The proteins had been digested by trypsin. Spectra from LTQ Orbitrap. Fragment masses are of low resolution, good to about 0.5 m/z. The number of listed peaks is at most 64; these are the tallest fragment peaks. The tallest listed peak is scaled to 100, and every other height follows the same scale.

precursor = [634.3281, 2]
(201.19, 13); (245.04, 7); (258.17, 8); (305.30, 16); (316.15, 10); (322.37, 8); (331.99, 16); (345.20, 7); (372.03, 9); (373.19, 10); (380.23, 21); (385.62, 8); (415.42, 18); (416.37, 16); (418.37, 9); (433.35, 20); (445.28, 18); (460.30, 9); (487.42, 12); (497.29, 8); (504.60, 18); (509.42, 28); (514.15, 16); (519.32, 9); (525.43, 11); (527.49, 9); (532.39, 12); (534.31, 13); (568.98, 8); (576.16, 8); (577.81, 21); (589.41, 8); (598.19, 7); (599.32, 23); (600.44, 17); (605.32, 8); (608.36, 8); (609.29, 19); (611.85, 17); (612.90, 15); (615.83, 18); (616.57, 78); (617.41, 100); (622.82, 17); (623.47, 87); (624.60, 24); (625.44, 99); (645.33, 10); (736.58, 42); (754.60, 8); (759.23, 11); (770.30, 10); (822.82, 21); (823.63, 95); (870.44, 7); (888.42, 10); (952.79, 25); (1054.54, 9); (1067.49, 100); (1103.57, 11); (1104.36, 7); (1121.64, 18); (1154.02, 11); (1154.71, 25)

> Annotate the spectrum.
- 380.23: y3 +NLK(+6)
- 509.42: y4 +E
- 623.47: y5 +N
- 736.58: y6 +I
- 823.63: y7 +S
- 1067.49: y9 +DE
- 1154.71: y10 +S
- 201.19: b2 +IS
- 316.15: b3 +D
- 445.28: b4 +E
- 532.39: b5 +S
- 645.33: b6 +I
- 888.42: b8 +NE
- 568.98: y10-H2O^2
- 870.44: b8-H2O
- 617.41: a6
- 625.44: prec-H2O^2
- 624.60: y5+i

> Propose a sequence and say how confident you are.
ISDESINENLK(+6) 99%